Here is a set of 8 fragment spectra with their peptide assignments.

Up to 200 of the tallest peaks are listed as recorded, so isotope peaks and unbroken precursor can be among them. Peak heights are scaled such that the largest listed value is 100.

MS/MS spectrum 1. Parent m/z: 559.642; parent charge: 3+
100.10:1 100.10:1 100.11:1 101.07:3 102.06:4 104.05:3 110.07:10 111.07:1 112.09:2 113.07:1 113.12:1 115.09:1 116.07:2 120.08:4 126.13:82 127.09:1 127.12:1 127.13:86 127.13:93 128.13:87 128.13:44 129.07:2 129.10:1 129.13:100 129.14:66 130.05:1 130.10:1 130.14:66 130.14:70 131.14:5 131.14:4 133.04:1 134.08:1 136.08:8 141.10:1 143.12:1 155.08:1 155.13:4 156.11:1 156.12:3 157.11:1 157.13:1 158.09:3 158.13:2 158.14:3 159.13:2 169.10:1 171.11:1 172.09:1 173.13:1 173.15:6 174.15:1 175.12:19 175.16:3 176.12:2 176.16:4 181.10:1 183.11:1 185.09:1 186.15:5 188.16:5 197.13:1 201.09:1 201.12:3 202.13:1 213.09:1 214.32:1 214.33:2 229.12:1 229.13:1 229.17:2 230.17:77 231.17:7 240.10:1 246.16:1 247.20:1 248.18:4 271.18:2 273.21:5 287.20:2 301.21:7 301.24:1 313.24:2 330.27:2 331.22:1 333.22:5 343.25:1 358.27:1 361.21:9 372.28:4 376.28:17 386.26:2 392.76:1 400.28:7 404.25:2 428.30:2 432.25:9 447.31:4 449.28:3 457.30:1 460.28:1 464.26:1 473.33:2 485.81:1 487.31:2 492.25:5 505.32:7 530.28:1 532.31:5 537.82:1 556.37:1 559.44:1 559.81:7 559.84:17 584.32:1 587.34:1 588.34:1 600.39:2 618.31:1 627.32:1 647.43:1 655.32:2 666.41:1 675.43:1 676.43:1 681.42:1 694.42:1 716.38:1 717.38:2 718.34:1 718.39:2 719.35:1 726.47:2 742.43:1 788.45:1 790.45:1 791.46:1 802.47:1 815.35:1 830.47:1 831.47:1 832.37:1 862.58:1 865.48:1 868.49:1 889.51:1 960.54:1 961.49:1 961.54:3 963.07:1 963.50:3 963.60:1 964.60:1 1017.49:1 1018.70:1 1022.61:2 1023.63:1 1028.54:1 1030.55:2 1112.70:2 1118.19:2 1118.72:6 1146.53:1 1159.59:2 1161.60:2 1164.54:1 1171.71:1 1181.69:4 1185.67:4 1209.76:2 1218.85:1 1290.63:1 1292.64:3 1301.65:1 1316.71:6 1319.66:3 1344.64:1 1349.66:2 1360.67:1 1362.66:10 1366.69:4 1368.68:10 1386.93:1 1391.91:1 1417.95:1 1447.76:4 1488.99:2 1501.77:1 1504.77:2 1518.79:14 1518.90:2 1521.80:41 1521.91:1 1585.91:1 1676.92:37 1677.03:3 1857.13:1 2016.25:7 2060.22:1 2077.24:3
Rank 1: (tmt)-MMYC(cam)K(tmt)EK(tmt) (0.90)
Bonds covered: 6 of 6 | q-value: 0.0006 | Protein match: Mitotic checkpoint serine/threonine-protein kinase BUB1 beta (BUB1B, O60566) | Residues: 396-402 | Protein's organism: Homo sapiens
Assignments: 129.13 is reporter ion | 127.13 is reporter ion | 128.13 is reporter ion | 127.13 is reporter ion | 126.13 is reporter ion | 230.17 is whole tag | 130.14 is reporter ion | 129.14 is reporter ion | 130.14 is reporter ion | 128.13 is reporter ion | 1676.92 is precursor | 376.28 is y1 | 361.21 is b1 | 136.08 is immonium Y | 505.32 is y2 | 231.17 is whole tag 13C | 1316.71 is y6 | 492.25 is b2 | 333.22 is a1 | 131.14 is reporter ion | 1185.67 is y5 | 131.14 is reporter ion | 102.06 is immonium E | 104.05 is immonium M | 1022.61 is y4 | 655.32 is b3 | 487.31 is y2-H2O | 1301.65 is b6 | 133.04 is immonium C(cam) | 464.26 is a2 | 358.27 is y1-H2O | 127.12 is reporter ion | 627.32 is a3 | 815.35 is b4 | 862.58 is y3

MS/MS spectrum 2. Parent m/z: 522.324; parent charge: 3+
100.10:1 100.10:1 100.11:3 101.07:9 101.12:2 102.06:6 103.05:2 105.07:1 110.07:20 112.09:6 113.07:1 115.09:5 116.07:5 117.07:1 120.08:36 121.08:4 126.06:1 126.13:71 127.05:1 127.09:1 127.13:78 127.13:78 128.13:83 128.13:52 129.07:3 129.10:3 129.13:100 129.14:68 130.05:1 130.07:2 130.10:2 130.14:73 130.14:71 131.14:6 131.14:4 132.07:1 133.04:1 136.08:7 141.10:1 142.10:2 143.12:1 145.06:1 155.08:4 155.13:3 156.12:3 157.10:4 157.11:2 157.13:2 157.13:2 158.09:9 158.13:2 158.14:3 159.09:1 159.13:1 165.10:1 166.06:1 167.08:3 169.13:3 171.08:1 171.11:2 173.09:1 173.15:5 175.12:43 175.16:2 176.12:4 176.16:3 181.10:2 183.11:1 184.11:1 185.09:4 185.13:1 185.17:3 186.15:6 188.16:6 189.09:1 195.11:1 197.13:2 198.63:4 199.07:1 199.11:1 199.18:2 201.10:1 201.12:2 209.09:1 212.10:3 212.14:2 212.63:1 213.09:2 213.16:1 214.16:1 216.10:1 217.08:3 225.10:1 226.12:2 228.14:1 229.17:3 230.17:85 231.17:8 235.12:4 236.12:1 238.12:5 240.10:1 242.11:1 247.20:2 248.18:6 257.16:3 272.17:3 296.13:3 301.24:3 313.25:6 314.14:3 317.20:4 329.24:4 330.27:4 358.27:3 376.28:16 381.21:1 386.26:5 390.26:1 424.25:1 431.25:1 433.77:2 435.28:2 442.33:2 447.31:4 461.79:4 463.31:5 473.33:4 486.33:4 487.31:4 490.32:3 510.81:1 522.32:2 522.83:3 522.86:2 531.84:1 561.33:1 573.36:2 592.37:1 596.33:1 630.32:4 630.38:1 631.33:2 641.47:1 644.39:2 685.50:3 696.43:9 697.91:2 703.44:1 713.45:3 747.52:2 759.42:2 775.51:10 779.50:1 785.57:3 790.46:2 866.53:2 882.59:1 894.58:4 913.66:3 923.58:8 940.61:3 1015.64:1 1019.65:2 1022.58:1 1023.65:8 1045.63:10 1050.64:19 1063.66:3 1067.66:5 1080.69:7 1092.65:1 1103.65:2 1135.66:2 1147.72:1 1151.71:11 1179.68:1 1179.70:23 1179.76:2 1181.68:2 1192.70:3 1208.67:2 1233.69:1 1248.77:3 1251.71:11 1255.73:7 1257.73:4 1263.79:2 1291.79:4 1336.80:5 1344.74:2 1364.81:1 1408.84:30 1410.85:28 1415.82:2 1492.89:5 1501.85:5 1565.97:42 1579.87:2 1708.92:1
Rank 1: (tmt)-STK(tmt)FQQIVR (0.98)
Bonds covered: 7 of 8 | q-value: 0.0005 | Protein match: tRNA-dihydrouridine(47) synthase [NAD(P)(+)]-like (DUS3L, Q96G46) | Residues: 414-422 | Protein's organism: Homo sapiens
Assignments: 129.13 is reporter ion | 230.17 is whole tag | 128.13 is reporter ion | 127.13 is reporter ion | 127.13 is reporter ion | 130.14 is reporter ion | 130.14 is reporter ion | 126.13 is reporter ion | 129.14 is reporter ion | 128.13 is reporter ion | 175.12 is y1 | 120.08 is immonium F | 1050.64 is b5 | 775.51 is b3 | 101.07 is immonium Q | 158.09 is y1-NH3 | 231.17 is whole tag 13C | 112.09 is immonium R-NH3 | 131.14 is reporter ion | 1291.79 is b7 | 131.14 is reporter ion | 176.12 is y1 13C | 461.79 is b4++ | 121.08 is immonium F 13C | 317.20 is b1 | 1248.77 is y8 | 257.16 is y2-NH3 | 790.46 is y6 | 747.52 is a3 | 157.11 is y1-H2O | 1263.79 is a7 | 390.26 is a2 | 1147.72 is y7

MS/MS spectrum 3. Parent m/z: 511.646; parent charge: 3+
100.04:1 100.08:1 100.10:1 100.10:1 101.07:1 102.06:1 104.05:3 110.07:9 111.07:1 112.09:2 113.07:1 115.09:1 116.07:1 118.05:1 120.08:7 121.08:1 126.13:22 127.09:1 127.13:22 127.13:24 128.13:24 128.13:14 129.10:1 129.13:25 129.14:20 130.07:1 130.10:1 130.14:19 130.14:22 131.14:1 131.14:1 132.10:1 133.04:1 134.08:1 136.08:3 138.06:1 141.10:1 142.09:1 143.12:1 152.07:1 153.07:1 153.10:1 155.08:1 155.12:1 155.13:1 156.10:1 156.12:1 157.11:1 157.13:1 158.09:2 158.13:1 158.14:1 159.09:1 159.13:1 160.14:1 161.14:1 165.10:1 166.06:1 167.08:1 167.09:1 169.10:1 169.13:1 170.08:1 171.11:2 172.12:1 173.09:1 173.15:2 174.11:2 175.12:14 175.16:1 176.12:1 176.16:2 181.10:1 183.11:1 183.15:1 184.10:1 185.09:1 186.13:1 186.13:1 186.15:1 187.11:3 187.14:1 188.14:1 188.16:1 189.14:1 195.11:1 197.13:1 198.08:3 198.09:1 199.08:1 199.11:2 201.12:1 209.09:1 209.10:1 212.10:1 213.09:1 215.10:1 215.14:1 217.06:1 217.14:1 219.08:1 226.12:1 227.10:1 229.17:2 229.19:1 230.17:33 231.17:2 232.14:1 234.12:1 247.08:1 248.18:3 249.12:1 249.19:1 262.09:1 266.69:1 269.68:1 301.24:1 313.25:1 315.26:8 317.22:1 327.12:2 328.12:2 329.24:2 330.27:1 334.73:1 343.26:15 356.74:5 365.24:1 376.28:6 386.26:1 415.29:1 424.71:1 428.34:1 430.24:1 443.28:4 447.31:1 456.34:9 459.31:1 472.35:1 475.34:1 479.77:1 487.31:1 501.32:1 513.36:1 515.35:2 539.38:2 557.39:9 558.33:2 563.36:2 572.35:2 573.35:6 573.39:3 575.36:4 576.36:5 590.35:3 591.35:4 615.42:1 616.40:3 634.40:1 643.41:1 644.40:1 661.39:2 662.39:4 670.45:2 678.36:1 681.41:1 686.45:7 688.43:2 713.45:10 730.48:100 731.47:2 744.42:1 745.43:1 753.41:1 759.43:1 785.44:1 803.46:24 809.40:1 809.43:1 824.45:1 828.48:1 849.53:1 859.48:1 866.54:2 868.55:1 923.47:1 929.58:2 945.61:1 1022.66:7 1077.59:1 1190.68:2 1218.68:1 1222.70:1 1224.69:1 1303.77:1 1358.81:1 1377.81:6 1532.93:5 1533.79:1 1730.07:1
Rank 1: (tmt)-LLTMDPTK(tmt)R (0.99)
Bonds covered: 8 of 8 | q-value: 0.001 | Protein match: Cyclin-dependent kinase 19 (CDK19, Q9BWU1) | Residues: 315-323 | Protein's organism: Homo sapiens
Assignments: 730.48 is y4 | 230.17 is whole tag | 129.13 is reporter ion | 127.13 is reporter ion | 128.13 is reporter ion | 803.46 is b5 | 126.13 is reporter ion | 130.14 is reporter ion | 127.13 is reporter ion | 129.14 is reporter ion | 130.14 is reporter ion | 343.26 is b1 | 128.13 is reporter ion | 175.12 is y1 | 713.45 is y4-NH3 | 456.34 is b2 | 557.39 is b3 | 315.26 is a1 | 356.74 is y4-H2O++ | 1532.93 is precursor | 616.40 is y3-NH3 | 104.05 is immonium M | 515.35 is y2-NH3 | 171.11 is internal PT-CO | 112.09 is immonium R-NH3 | 1190.68 is y8 | 231.17 is whole tag 13C | 199.11 is internal PT | 158.09 is y1-NH3 | 688.43 is b4 | 539.38 is b3-H2O | 428.34 is a2 | 615.42 is y3-H2O | 266.69 is y2++ | 131.14 is reporter ion | 459.31 is internal TK(tmt) | 181.10 is internal PT-H2O | 317.22 is y3++ | 131.14 is reporter ion | 1358.81 is b8 | 157.11 is y1-H2O | 1077.59 is y7 | 215.14 is internal LT | 479.77 is y6-H2O++ | 176.12 is y1 13C | 197.13 is internal LT-H2O | 213.09 is internal DP | 187.14 is internal LT-CO | 247.08 is internal MD | 172.12 is internal PT-CO 13C | 219.08 is internal MD-CO | 185.09 is internal DP-CO | 785.44 is b5-H2O | 828.48 is y5-NH3

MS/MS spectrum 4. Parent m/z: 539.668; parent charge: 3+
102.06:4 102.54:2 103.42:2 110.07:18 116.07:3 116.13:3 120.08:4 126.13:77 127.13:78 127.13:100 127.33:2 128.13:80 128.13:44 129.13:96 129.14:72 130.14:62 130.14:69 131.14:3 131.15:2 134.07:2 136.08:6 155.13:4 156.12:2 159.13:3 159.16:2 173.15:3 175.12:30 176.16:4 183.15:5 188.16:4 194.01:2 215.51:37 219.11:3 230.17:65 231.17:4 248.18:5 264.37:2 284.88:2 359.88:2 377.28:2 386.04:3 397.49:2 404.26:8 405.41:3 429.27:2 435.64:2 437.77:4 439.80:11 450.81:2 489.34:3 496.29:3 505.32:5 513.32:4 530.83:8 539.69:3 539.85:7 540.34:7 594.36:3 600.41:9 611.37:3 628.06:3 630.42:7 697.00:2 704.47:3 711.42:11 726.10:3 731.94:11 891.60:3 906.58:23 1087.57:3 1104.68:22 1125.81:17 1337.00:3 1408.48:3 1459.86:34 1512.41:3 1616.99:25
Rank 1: (tmt)-GYK(tmt)VPTPIQR (0.90)
Bonds covered: 4 of 9 | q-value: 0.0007 | Protein match: ATP-dependent RNA helicase DDX54 (DDX54, Q8TDD1) | Residues: 115-124 | Protein's organism: Homo sapiens
Assignments: 127.13 is reporter ion | 129.13 is reporter ion | 128.13 is reporter ion | 127.13 is reporter ion | 126.13 is reporter ion | 129.14 is reporter ion | 130.14 is reporter ion | 230.17 is whole tag | 130.14 is reporter ion | 128.13 is reporter ion | 175.12 is y1 | 1616.99 is precursor | 906.58 is b4 | 1104.68 is b6 | 711.42 is y6 | 404.26 is b3++ | 136.08 is immonium Y | 513.32 is y4 | 231.17 is whole tag 13C | 496.29 is y4-NH3 | 131.14 is reporter ion | 131.15 is reporter ion

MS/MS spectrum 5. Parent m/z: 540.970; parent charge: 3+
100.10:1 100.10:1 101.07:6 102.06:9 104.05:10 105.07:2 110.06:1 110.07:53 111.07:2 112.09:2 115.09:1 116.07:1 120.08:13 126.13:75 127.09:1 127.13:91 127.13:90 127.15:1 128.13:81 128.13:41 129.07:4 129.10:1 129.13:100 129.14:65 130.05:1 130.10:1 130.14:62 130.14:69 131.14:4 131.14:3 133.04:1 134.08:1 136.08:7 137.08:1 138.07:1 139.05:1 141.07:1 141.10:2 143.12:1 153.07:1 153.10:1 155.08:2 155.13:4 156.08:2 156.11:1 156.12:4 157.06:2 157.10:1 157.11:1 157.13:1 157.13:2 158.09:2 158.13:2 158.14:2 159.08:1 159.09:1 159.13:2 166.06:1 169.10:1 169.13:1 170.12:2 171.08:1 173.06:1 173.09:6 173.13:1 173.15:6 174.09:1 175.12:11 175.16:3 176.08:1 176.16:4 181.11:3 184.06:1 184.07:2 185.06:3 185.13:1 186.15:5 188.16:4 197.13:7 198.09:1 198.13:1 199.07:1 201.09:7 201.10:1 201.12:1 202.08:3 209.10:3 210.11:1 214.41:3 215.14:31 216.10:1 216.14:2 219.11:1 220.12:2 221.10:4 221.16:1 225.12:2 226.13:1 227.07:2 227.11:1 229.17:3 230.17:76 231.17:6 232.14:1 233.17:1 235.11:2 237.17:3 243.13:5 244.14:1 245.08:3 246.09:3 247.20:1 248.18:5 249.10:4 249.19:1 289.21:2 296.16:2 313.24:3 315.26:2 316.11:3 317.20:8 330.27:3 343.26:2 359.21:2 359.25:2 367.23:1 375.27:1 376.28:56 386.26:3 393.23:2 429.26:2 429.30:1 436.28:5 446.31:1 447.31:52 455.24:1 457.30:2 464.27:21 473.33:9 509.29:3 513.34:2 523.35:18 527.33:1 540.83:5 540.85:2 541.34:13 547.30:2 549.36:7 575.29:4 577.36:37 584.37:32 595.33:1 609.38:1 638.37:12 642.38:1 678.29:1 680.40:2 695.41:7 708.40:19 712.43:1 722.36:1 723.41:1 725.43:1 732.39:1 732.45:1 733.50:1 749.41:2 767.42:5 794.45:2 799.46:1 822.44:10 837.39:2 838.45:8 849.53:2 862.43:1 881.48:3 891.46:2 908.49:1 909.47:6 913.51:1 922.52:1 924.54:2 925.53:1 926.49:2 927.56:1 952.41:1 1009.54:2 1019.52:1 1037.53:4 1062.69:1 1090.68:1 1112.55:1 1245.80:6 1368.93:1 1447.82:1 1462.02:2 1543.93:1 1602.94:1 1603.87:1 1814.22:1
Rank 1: (tmt)-SFLMNSQHAK(tmt) (0.99)
Bonds covered: 9 of 9 | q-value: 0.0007 | Protein match: N-acetylglucosamine-1-phosphotransferase subunits alpha/beta (GNPTAB, Q3T906) | Residues: 738-747 | Protein's organism: Homo sapiens
Assignments: 129.13 is reporter ion | 127.13 is reporter ion | 127.13 is reporter ion | 128.13 is reporter ion | 230.17 is whole tag | 126.13 is reporter ion | 130.14 is reporter ion | 129.14 is reporter ion | 130.14 is reporter ion | 376.28 is y1 | 110.07 is immonium H | 447.31 is y2 | 128.13 is reporter ion | 577.36 is b3 | 584.37 is y3 | 464.27 is b2 | 708.40 is b4 | 120.08 is immonium F | 104.05 is immonium M | 822.44 is b5 | 317.20 is b1 | 695.41 is y4-NH3 | 549.36 is a3 | 231.17 is whole tag 13C | 101.07 is immonium Q | 909.47 is b6 | 436.28 is a2 | 131.14 is reporter ion | 1037.53 is b7 | 209.10 is internal HA | 131.14 is reporter ion | 202.08 is internal NS | 181.11 is internal HA-CO | 881.48 is a6 | 246.09 is internal MN | 891.46 is b6-H2O | 680.40 is a4 | 1009.54 is a7 | 794.45 is a5 | 111.07 is immonium H 13C | 289.21 is a1 | 184.07 is internal NS-H2O | 359.25 is y1-NH3 | 429.30 is y2-H2O | 216.10 is internal SQ | 913.51 is y6 | 799.46 is y5 | 198.09 is internal SQ-H2O | 174.09 is internal NS-CO | 210.11 is internal HA 13C | 1019.52 is b7-H2O | 712.43 is y4

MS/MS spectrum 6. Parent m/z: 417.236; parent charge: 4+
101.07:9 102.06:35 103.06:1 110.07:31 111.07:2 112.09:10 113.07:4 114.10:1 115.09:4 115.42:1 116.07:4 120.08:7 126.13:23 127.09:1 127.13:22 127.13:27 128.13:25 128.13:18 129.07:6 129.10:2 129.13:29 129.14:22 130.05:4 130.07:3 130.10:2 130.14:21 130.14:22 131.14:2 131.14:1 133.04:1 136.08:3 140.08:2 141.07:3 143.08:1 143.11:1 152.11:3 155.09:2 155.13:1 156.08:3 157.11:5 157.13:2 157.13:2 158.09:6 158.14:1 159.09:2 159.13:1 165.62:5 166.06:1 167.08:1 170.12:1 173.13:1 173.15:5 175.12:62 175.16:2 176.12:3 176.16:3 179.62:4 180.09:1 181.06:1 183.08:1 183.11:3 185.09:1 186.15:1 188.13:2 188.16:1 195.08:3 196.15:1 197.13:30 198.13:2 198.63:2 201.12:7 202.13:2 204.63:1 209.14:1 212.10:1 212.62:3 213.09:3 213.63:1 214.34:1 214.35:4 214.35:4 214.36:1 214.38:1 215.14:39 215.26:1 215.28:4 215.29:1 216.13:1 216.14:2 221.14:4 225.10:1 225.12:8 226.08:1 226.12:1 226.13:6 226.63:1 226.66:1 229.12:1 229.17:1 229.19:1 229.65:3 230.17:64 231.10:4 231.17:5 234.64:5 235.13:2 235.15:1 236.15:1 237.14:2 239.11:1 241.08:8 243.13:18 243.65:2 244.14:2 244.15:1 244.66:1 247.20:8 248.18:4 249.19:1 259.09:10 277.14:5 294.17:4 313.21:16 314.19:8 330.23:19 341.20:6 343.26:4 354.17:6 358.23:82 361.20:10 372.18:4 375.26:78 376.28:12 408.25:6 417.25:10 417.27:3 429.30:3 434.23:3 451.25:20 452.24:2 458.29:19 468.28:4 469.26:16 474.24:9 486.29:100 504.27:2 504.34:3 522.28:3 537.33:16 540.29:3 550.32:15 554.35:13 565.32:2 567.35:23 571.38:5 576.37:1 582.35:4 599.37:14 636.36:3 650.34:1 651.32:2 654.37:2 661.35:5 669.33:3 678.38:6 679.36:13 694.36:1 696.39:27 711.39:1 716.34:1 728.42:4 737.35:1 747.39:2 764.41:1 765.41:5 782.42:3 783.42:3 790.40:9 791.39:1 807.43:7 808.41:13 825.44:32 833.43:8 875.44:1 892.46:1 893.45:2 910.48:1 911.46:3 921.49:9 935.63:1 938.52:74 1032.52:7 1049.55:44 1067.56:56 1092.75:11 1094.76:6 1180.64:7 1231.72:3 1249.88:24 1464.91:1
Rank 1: (tmt)-QQLELEEVHRR (0.99)
Bonds covered: 9 of 10 | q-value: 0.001 | Protein match: Centrosomal protein of 131 kDa (CEP131, Q9UPN4) | Residues: 1029-1039 | Protein's organism: Homo sapiens
Assignments: 486.29 is b2 | 358.23 is b1 | 938.52 is y7 | 230.17 is whole tag | 175.12 is y1 | 1067.56 is y8 | 1049.55 is y8-H2O | 215.14 is internal LE-CO | 102.06 is immonium E | 825.44 is y6 | 110.07 is immonium H | 129.13 is reporter ion | 127.13 is reporter ion | 696.39 is y5 | 128.13 is reporter ion | 126.13 is reporter ion | 567.35 is y4 | 130.14 is reporter ion | 127.13 is reporter ion | 129.14 is reporter ion | 130.14 is reporter ion | 451.25 is y3-NH3 | 330.23 is a1 | 458.29 is a2 | 128.13 is reporter ion | 243.13 is internal LE | 313.21 is y2-H2O | 469.26 is b2-NH3 | 550.32 is y4-NH3 | 599.37 is b3 | 679.36 is y5-NH3 | 808.41 is y6-NH3 | 112.09 is immonium R-NH3 | 259.09 is internal EE | 101.07 is immonium Q | 921.49 is y7-NH3 | 225.12 is internal LE-H2O | 314.19 is y2-NH3 | 241.08 is internal EE-H2O | 201.12 is internal EV-CO | 807.43 is y6-H2O | 1180.64 is y9 | 226.13 is y3-NH3++ | 158.09 is y1-NH3 | 678.38 is y5-H2O | 354.17 is internal ELE-H2O | 234.64 is y3++ | 231.17 is whole tag 13C | 571.38 is a3 | 157.11 is y1-H2O | 294.17 is internal HR | 468.28 is y3 | 728.42 is b4 | 582.35 is b3-NH3 | 372.18 is internal ELE | 231.10 is internal EE-CO | 176.12 is y1 13C | 522.28 is internal EVHR | 237.14 is internal VH | 111.07 is immonium H 13C | 131.14 is reporter ion | 244.14 is internal LE 13C | 202.13 is internal EV-CO 13C | 235.15 is y3++ 13C | 131.14 is reporter ion | 103.06 is immonium E 13C | 711.39 is b4-NH3 | 226.63 is y3-NH3++ 13C | 209.14 is internal VH-CO | 229.12 is internal EV

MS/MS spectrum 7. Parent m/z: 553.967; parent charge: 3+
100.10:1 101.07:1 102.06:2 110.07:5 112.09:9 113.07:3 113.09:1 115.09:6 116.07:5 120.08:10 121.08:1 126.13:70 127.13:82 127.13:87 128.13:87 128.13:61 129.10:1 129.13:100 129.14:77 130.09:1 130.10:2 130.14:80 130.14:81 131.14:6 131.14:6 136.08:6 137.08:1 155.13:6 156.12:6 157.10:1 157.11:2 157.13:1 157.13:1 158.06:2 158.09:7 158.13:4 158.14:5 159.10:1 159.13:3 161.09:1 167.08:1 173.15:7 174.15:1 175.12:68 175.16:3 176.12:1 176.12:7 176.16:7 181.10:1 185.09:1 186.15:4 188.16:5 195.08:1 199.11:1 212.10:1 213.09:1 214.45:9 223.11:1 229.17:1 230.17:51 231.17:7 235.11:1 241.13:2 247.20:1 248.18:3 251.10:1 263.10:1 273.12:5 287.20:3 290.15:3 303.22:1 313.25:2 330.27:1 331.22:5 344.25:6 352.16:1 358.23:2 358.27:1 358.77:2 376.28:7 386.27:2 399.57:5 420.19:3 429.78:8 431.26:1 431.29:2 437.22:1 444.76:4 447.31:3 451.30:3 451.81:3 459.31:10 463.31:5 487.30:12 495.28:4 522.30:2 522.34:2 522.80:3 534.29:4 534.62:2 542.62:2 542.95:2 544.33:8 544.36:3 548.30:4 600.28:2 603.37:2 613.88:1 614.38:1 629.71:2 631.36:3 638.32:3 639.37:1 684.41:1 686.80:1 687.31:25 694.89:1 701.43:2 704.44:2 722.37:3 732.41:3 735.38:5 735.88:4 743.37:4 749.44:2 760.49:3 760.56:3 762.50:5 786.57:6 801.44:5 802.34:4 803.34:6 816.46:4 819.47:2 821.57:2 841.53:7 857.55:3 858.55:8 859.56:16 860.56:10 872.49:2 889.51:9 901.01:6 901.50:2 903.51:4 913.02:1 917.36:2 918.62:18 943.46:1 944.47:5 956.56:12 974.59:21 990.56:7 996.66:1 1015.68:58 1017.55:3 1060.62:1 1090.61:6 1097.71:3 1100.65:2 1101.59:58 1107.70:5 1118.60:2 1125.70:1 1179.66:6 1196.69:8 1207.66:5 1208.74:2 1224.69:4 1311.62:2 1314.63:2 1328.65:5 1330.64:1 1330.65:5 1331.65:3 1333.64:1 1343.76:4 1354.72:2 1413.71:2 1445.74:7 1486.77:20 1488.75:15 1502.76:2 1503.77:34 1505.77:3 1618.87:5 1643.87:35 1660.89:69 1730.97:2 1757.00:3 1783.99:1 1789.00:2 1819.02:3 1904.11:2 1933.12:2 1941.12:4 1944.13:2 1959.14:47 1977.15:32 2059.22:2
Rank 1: (tmt)-RK(tmt)DDSYFDR (0.95)
Bonds covered: 8 of 8 | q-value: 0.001 | Protein match: Nuclear receptor coactivator 5 (NCOA5, Q9HCD5) | Residues: 139-147 | Protein's organism: Homo sapiens
Assignments: 129.13 is reporter ion | 128.13 is reporter ion | 127.13 is reporter ion | 127.13 is reporter ion | 130.14 is reporter ion | 130.14 is reporter ion | 129.14 is reporter ion | 126.13 is reporter ion | 175.12 is y1 | 128.13 is reporter ion | 230.17 is whole tag | 687.31 is y5 | 487.30 is b4++ | 956.56 is b4-NH3 | 120.08 is immonium F | 112.09 is immonium R-NH3 | 858.55 is b3 | 429.78 is b3++ | 841.53 is b3-NH3 | 158.09 is y1-NH3 | 176.12 is y1 13C | 231.17 is whole tag 13C | 136.08 is immonium Y | 131.14 is reporter ion | 131.14 is reporter ion | 273.12 is y2-NH3 | 802.34 is y6 | 420.19 is y3-NH3 | 290.15 is y2 | 386.27 is b1 | 157.11 is y1-H2O | 600.28 is y4 | 917.36 is y7 | 121.08 is immonium F 13C | 1060.62 is b5 | 437.22 is y3 | 159.10 is y1-NH3 13C | 137.08 is immonium Y 13C | 113.09 is immonium R-NH3 13C

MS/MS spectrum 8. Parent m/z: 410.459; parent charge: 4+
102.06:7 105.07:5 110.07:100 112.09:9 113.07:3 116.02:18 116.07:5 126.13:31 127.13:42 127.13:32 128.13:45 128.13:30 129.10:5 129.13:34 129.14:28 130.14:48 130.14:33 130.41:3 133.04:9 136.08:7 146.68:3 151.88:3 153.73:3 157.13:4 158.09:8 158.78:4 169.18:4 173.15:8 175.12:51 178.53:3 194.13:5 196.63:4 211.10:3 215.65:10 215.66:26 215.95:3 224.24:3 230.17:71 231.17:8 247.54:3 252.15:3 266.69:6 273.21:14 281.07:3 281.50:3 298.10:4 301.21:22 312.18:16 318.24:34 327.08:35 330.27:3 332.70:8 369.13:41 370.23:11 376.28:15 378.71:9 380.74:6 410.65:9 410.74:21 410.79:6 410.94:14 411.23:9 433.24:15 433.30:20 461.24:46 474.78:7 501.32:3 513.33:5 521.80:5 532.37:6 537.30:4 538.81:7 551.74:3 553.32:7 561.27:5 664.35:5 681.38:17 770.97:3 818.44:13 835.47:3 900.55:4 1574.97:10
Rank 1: (tmt)-AC(cam)LSC(cam)HQQIHR (0.99)
Bonds covered: 7 of 10 | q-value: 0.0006 | Protein match: Zinc finger C4H2 domain-containing protein (ZC4H2, Q9NQZ6) | Residues: 188-198 | Protein's organism: Homo sapiens
Assignments: 110.07 is immonium H | 230.17 is whole tag | 175.12 is y1 | 130.14 is reporter ion | 461.24 is b2 | 128.13 is reporter ion | 127.13 is reporter ion | 129.13 is reporter ion | 130.14 is reporter ion | 127.13 is reporter ion | 126.13 is reporter ion | 128.13 is reporter ion | 129.14 is reporter ion | 301.21 is b1 | 681.38 is y5 | 312.18 is y2 | 433.24 is a2 | 273.21 is a1 | 818.44 is y6 | 133.04 is immonium C(cam) | 112.09 is immonium R-NH3 | 231.17 is whole tag 13C | 158.09 is y1-NH3 | 553.32 is y4 | 664.35 is y5-NH3

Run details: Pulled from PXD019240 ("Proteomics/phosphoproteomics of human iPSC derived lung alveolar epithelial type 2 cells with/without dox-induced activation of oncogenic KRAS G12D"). This one is from Homo sapiens. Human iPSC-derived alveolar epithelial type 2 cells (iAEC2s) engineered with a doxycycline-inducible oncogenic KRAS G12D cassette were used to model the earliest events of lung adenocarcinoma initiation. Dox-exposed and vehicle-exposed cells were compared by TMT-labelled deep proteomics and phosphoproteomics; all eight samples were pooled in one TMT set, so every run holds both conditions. Peptides were produced with trypsin as the protease. The experiment used Q Exactive HF-X as its mass spectrometer. These are deconvoluted peaks, so an ion of higher charge, the precursor included, can appear at its 1+ m/z.